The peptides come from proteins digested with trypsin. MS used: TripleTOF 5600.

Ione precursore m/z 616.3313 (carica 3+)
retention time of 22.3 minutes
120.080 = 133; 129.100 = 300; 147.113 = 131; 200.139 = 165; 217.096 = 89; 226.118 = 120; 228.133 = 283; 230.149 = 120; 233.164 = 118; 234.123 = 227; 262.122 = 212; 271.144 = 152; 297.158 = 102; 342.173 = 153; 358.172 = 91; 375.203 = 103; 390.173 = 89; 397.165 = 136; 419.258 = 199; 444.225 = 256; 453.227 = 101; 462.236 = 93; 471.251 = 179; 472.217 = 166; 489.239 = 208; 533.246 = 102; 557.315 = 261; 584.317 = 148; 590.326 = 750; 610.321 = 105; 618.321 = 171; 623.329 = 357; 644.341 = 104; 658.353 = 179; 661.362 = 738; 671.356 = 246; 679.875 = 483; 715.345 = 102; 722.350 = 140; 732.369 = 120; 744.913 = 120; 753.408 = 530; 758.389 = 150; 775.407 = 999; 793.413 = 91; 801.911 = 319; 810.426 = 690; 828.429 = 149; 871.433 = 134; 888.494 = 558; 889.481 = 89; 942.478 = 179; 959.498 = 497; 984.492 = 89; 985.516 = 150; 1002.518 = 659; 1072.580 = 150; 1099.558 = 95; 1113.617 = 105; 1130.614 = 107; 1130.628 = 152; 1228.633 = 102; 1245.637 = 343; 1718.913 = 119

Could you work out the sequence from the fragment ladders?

The precursor m/z of 616.3313 at charge 3+ translates to a neutral mass of 1845.972 Da.

y ions, from the C-terminus, starting at water plus a proton (19.018):
y1 147.113: +128.095 = K
y(n) 419.258: +272.145 = residues left unassigned
y(n) 590.326: +171.068 = possibly G + N
y(n) 661.362: +71.036 = A
y(n) 775.407: +114.045 = N
y(n) 888.494: +113.087 = L/I
y(n) 1002.518: +114.024 = N
y(n) 1130.628: +128.110 = K
y(n) 1245.637: +115.009 = D
y(n) 1718.913: +473.276 = residues left unassigned
Final y -> MH+: 128.07 = possibly Q, or A + G

b series, read from the N-terminus, starting from a proton (1.007):
b(n) 228.133: +227.126 = possibly A + R, or L/I + N, or Q + V
b(n) 342.173: +114.040 = N
b(n) 489.239: +147.066 = F
b(n) 959.498: +470.259 = residues left unassigned
b(n) 1072.580: +113.082 = L/I

b 228.133 plus y 1718.913 differs from the neutral mass plus two protons by 99.06 = V
b 489.239 plus y 1245.637 differs from the neutral mass plus two protons by 113.11 = L/I

These steps get as far as [gap 128.07]VNFLDKNLNA[gap 171.068][gap 272.145]K, leaving the gaps open. Mass does not tell L from I, so L stands for either.

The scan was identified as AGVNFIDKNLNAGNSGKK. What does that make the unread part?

128.07 Da is AG, whose residues add up to 128.059.
171.068 Da is GN, whose residues add up to 171.064.
272.145 Da is SGK, whose residues add up to 272.148.
Peptide mass: 1845.970 Da (calculated).

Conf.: 0.99
Peak labels: 120.080 [imm F], 147.113 [y1], 200.139 [a3], 228.133 [b3], 342.173 [b4], 358.172 [int(DKN)], 375.203 [int(NFI)], 419.258 [y4], 471.251 [b9-H2O++], 472.217 [b5-NH3], 489.239 [b5], 557.315 [y11-NH3++], 584.317 [b6-H2O], 590.326 [y6], 610.321 [parent-H2O+++], 623.329 [y12++], 644.341 [y7-NH3], 661.362 [y7], 671.356 [y13-NH3++], 679.875 [y13++], 753.408 [y14++], 758.389 [b15++], 775.407 [y8], 801.911 [y15-NH3++], 810.426 [y15++], 828.429 [b8-NH3], 888.494 [y9], 942.478 [b9-NH3], 959.498 [b9], 985.516 [y10-NH3], 1002.518 [y10], 1072.580 [b10], 1113.617 [y11-NH3], 1130.628 [y11], 1228.633 [y12-NH3], 1245.637 [y12], 1718.913 [y16]